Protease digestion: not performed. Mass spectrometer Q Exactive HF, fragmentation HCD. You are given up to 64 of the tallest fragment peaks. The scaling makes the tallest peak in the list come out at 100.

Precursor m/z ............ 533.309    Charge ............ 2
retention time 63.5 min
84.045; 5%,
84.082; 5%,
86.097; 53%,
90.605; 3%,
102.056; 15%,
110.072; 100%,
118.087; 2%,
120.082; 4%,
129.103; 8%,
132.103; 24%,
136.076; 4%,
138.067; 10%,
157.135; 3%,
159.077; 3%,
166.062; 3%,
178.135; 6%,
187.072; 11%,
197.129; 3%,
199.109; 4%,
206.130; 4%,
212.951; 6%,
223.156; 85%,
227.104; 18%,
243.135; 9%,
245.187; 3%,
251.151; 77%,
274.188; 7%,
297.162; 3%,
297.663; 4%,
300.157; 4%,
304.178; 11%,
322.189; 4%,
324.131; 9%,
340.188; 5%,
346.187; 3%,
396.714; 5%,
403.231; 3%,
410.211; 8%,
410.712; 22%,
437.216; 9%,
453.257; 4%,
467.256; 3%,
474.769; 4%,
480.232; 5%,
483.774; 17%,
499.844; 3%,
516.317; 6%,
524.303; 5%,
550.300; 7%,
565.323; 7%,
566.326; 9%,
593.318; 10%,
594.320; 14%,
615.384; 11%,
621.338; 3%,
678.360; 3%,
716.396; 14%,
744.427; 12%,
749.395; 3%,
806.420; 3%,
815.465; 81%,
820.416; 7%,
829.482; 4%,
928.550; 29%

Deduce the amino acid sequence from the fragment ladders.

Precursor at m/z 533.309 and 2+, hence neutral mass 1064.603 Da.

Take water plus a proton (19.018) as the start and read the y series from the C-terminus:
y1 118.087: +99.069 = V
y2 274.188: +156.101 = R
y3 403.231: +129.043 = E
y4 516.317: +113.086 = L/I
y5 615.384: +99.067 = V
y6 744.427: +129.043 = E
y7 815.465: +71.038 = A
y8 928.550: +113.085 = L/I
Spacing between the final y ion and MH+: 137.06 = H

b series, reading in from the N-terminus, initial value a proton (1.007):
b2 251.151: +250.144 = a gap (could be H + L/I, in either order)
b3 322.189: +71.038 = A
b5 550.300: +228.111 = a gap (could be D + L/I, or E + V, or M + P, in either order)

Spectrum assigned to HLAEVLERV (calc. 1064.598 Da). These steps cannot tell L from I.

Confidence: 0.99
Labelled peaks:
84.045: E-H2O immonium
86.097: L/I immonium
102.056: E immonium
110.072: H immonium
118.087: y1
223.156: a2
243.135: internal-LE
251.151: b2
274.188: y2
300.157: internal-AEV
304.178: b3-H2O
322.189: b3
396.714: b7++
403.231: y3
474.769: b8++
516.317: y4
524.303: prec-H2O++
550.300: b5
615.384: y5
744.427: y6
815.465: y7
928.550: y8
Likely interfering peptide: GEHIIAGAGEL (2+), giving y1 132.103, b2 187.072, b3 324.131, b4 437.216, b6 621.338, b7 678.360, b8 749.395, b9 806.420